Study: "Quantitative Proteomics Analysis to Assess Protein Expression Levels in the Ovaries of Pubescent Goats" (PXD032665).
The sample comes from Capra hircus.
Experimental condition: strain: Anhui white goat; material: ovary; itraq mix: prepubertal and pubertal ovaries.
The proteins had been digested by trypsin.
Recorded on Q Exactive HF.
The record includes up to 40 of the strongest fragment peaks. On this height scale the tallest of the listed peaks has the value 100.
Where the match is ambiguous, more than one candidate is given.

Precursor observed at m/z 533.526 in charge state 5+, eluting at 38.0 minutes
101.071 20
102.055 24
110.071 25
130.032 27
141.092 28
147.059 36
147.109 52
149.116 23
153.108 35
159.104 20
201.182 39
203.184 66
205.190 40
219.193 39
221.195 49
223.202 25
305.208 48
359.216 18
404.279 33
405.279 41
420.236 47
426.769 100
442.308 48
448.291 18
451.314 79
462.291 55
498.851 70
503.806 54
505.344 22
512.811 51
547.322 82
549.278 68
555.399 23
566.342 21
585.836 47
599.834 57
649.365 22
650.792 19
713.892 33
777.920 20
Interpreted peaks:
- y1 +K[iTRAQ8plex], 451.314
- y2 2+ +K[iTRAQ8plex], 442.308
- y3 2+ +L, 498.851
- b1 +[iTRAQ8plex]-D, 420.236
- b2 2+ +K[iTRAQ8plex], 426.769
- b3 2+ +A, 462.291
- b4 2+ +T, 512.811
- b5 2+ +C[Propionamide], 599.834
- b6 2+ +V, 649.365
- b7 2+ +E, 713.892
- b8 2+ +Q, 777.920
- b4-H2O 2+, 503.806
- imm. Q, 101.071
- imm. E, 102.055
- intact tag, 305.208
Ranked matches:
1) [iTRAQ8plex]-DK[iTRAQ8plex]ATC[Propionamide]VEQILK[iTRAQ8plex]K[iTRAQ8plex] 0.90
PTMs: an iTRAQ 8-plex tag on the N-terminus, an iTRAQ 8-plex tag on K2, propionamide on C5, an iTRAQ 8-plex tag on K11 and an iTRAQ 8-plex tag on K12
Elemental formula: C90[13C]28H207N29[15N]4O32S
Intensity explained: 45%
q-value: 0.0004
Neutral mass: 2662.594 Da
Residues the ladder does not order: none